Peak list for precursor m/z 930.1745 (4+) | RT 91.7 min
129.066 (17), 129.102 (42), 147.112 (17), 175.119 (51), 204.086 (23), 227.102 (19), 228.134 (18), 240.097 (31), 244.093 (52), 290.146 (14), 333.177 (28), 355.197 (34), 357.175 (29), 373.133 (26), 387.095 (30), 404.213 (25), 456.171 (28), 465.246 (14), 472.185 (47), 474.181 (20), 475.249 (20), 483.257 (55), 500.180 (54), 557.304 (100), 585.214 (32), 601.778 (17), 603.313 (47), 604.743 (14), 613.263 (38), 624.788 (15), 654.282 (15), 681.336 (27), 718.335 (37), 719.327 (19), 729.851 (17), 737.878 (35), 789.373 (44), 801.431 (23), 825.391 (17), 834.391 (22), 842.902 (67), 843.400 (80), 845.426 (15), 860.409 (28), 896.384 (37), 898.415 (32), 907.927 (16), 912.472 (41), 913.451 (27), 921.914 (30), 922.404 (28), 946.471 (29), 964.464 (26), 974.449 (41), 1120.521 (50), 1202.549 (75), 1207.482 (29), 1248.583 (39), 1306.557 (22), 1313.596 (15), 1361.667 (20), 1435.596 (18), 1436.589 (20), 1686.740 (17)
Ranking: {"[Acetyl]-SQDTEVDM[Oxidation]KDVELNELEPEKQPMNAADGAAAGEK": "99%"}
PTMs: acetylation on the N-terminus and oxidation on M8
Molecular formula: C152H245N41O63S2
Calculated monoisotopic mass: 3716.6669 Da
Precursor mass error: +0.5 ppm
Share of listed intensity explained: 57%
Bonds covered: 19 of 33
Source protein: Amino acid transporter heavy chain SLC3A2 (Slc3a2, P10852)
Annotated peaks: 129.066 = int GA, 129.102 = y1-H2O+, 147.112 = y1+, 227.102 = int EP, 228.134 = int LN, 240.097 = b2-H2O+, 244.093 = int QD, 333.177 = y3+, 355.197 = int PEK, 357.175 = int ELN, 373.133 = b3+, 404.213 = y4+, 456.171 = b4-H2O+, 474.181 = b4+, 475.249 = y5+, 483.257 = int PEKQ, 585.214 = b5-H2O+, 601.778 = y13++, 603.313 = y7+, 718.335 = y8+, 729.851 = y15++, 789.373 = y9+, 834.391 = y17-NH3++, 842.902 = y17++, 843.400 = y17++ 13C, 860.409 = y10+, 896.384 = b15++, 898.415 = y18-H2O++, 974.449 = y11+, 1202.549 = y13+, 1207.482 = b10+, 1306.557 = b11+, 1313.596 = y25++, 1435.596 = b12+, 1436.589 = b12+ 13C

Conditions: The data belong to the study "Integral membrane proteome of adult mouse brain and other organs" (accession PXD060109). Material from Mus musculus was analysed. Recorded for this sample: genotype: wild type; material: intestine; extract: integral membrane fraction (carbonate-extracted); time: adult. Proteins were proteolysed with trypsin.